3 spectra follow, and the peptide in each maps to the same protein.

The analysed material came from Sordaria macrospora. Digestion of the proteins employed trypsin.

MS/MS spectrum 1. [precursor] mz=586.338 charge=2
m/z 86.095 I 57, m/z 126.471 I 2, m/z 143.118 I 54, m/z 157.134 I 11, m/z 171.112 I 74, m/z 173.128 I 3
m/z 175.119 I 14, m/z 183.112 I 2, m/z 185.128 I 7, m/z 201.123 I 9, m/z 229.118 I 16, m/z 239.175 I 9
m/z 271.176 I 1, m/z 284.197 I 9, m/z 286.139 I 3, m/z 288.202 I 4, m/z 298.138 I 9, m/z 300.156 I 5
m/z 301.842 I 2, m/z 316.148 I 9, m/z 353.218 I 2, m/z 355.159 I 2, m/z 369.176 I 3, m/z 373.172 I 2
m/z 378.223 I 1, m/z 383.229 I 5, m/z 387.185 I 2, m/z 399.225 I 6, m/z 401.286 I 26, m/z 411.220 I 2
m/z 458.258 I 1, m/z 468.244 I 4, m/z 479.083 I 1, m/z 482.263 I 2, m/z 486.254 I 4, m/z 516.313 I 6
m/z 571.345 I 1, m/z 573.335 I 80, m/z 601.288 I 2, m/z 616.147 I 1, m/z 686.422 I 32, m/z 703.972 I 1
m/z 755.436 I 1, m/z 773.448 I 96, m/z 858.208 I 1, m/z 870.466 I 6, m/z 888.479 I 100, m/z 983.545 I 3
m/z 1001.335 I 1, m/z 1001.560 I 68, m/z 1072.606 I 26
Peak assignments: y1 +R = 175.12, y2 +L = 288.20, y3 +L = 401.29, y4 +D = 516.31, y5 +G = 573.34, y6 +L = 686.42, y7 +S = 773.45, y8 +D = 888.48, y9 +L = 1001.56, y10 +A = 1072.61, b2 +VA = 171.11, b3 +L = 284.20, b4 +D = 399.23, b5 +S = 486.25, y2-NH3 = 271.18, y7-H2O = 755.44, y7-H2O++ = 378.22, y8-H2O = 870.47, y9-H2O = 983.55, b5-H2O = 468.24, a2 = 143.12, a5 = 458.26, internal AL-CO = 157.13, internal SL-CO = 173.13, internal SL-H2O = 183.11, internal AL = 185.13, internal SL = 201.12, internal LD = 229.12, internal LGD = 286.14, internal LDS-H2O = 298.14, internal ALD = 300.16, internal LDS = 316.15, internal DSLG = 373.17, internal ALDS = 387.19, L/I immonium = 86.10
Ranked matches:
#1 VALDSLGDLLR [0.99]

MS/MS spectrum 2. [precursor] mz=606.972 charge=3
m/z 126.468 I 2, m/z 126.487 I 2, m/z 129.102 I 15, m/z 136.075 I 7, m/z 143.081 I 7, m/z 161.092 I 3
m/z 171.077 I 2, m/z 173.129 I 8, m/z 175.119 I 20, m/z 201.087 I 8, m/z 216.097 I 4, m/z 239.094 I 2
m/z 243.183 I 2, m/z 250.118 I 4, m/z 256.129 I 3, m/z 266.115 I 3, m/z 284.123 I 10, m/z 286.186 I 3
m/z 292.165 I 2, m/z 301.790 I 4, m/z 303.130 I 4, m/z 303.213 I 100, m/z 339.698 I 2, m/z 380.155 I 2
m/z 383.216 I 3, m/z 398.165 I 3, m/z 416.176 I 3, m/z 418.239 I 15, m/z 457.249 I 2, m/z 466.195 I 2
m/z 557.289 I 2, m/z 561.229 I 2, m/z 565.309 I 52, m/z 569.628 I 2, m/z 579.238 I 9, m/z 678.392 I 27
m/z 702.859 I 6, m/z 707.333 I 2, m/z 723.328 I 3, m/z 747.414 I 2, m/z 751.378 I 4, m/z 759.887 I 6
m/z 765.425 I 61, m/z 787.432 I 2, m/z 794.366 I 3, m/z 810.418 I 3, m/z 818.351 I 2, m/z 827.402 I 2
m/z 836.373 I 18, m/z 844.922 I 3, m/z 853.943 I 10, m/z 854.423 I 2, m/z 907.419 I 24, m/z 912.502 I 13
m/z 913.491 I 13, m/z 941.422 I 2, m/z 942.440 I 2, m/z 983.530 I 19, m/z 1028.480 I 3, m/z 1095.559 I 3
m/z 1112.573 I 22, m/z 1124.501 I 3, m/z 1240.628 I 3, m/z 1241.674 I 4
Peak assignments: y1 +R = 175.12, y2 +K = 303.21, y3 +D = 418.24, y4 +F = 565.31, y5 +L = 678.39, y5++ = 339.70, y6 +S = 765.43, y6++ = 383.22, y8 +AF = 983.53, y9 +E = 1112.57, b2 +[Acetyl]-AS = 201.09, b4 +TN = 416.18, b5 +Y = 579.24, b6 +K = 707.33, b7 +E = 836.37, b8 +A = 907.42, y2-NH3 = 286.19, y6-H2O = 747.41, y14-NH3++ = 844.92, b3-H2O = 284.12, b4-H2O = 398.17, b5-H2O = 561.23, internal TN = 216.10, internal YK = 292.17, internal STN = 303.13, internal STNY = 466.20, Y immonium = 136.08
Ranked matches:
#1 [Acetyl]-ASTNYKEAFSLFDKR [0.99]

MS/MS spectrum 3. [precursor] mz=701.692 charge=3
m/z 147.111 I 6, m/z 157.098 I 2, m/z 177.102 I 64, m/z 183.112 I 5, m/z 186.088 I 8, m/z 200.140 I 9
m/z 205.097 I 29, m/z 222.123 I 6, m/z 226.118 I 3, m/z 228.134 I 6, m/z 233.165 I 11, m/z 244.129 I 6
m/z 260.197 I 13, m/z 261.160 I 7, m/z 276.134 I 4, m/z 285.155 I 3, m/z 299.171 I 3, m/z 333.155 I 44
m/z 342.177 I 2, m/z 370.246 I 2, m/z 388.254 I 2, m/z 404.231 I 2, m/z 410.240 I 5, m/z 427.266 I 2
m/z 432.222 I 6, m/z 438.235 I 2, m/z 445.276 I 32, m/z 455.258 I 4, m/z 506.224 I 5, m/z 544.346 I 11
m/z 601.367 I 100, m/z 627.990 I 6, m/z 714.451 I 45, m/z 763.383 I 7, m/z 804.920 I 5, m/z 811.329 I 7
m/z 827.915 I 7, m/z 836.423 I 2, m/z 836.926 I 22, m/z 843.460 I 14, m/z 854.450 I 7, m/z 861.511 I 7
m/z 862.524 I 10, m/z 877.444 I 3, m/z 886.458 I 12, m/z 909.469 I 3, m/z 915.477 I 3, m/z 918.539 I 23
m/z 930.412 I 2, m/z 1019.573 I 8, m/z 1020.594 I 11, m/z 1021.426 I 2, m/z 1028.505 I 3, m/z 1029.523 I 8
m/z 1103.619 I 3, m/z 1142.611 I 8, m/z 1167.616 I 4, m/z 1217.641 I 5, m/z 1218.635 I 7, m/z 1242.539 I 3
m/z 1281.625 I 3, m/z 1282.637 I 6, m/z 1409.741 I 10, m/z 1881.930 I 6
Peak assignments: y1 +K = 147.11, y2 +L = 260.20, y3 +Q = 388.25, y4 +G = 445.28, y5 +V = 544.35, y6 +G = 601.37, y7 +I = 714.45, y8 +F = 861.51, y9 +G = 918.54, y10 +T = 1019.57, y13 +KDM[Oxidation] = 1409.74, y15++ +FD = 836.42, b2 +GF = 205.10, b3 +Q = 333.16, b4 +V = 432.22, b11 = 1242.54, y3-H2O = 370.25, y4-H2O = 427.27, y15-NH3++ = 827.92, y16-NH3++ = 877.44, y17-NH3 = 1881.93, a2 = 177.10, a4 = 404.23, internal GV = 157.10, internal GQ = 186.09, internal QV-CO = 200.14, internal QV = 228.13, internal FI-CO = 233.17, internal DK = 244.13, internal FI = 261.16, internal FQ = 276.13, internal VGQ = 285.16, internal GQL = 299.17, internal GVGQ = 342.18, internal FDKD = 506.22
Ranked matches:
#1 GFQVFDKDM[Oxidation]TGFIGVGQLK [0.99]

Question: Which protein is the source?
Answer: Calmodulin (SMACR_04743, A0A8S9A6H6).

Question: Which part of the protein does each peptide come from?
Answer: ASTNYKEAFSLFDKR (2-16), VALDSLGDLLR (21-31), GFQVFDKDMTGFIGVGQLK (80-98).

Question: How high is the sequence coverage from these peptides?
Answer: 32% of the sequence (45 out of 139 residues).